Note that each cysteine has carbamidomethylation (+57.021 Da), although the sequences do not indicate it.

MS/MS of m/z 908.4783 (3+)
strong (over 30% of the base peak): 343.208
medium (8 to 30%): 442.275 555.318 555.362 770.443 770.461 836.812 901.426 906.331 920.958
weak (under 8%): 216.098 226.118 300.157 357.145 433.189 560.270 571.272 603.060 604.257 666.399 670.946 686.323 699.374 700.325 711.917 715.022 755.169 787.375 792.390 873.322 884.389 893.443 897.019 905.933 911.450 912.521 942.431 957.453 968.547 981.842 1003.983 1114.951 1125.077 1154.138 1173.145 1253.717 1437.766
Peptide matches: {"WNSSQALNNWGLVLQELSQIVPAR": "90%"}
Calculated monoisotopic mass: 2722.4191 Da; Backbone bonds with an ion: 7 of 23; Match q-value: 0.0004; Neutral mass: 2722.413 Da; Residues whose order the peaks leave open: W1-L7, N9-V13, L14-L17, S18-Q19, P22-R24
Annotation:
- 343.208: y3+
- 442.275: y4+
- 770.443: y7+
- 555.362: y5+
- 901.426: b8+
- 1253.717: y11+
- 666.399: y6-NH3+
- 216.098: int(SQ)
- 787.375: b7+
- 884.389: b8-NH3+

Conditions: Sample from Arabidopsis thaliana. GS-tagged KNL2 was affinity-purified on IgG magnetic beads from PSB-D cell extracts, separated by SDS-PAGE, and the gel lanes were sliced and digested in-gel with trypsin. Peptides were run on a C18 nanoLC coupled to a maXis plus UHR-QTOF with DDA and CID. Experimental condition: extract: IgG bead affinity purification, in-gel tryptic digest. For digestion, trypsin was used. The mass spectrometer was maXis.